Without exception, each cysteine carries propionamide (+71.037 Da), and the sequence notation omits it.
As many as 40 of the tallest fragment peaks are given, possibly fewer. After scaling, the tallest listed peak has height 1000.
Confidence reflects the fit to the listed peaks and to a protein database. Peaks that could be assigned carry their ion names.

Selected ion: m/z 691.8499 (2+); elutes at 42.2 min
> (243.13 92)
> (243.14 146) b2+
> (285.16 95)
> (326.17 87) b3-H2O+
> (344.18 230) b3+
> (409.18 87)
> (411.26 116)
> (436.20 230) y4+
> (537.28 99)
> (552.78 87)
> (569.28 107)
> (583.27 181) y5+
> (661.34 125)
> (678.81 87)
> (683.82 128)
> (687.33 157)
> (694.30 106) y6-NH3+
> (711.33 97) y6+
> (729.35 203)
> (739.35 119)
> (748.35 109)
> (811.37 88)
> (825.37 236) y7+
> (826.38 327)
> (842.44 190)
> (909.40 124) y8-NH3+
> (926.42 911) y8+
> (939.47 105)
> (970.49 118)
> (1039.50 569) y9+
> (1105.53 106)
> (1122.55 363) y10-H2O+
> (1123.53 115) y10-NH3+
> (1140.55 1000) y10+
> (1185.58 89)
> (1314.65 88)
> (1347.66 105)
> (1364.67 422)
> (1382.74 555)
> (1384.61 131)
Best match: LETLTNQFSDSK (prob. 0.99)
PTMs: none | Formula: C59H95N15O23 | Mass error: +9.2 ppm | Explained intensity: 53% | Source protein: ELKS/Rab6-interacting/CAST family member 1 (ERC1, Q8IUD2)

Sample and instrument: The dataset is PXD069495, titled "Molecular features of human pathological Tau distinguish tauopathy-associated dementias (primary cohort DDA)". Sample: Homo sapiens. Sample conditions: material: cerebral cortex; clinical group: chronic traumatic encephalopathy; extract: sarkosyl-insoluble fraction. Digestion protease: trypsin. Source instrument: timsTOF Pro.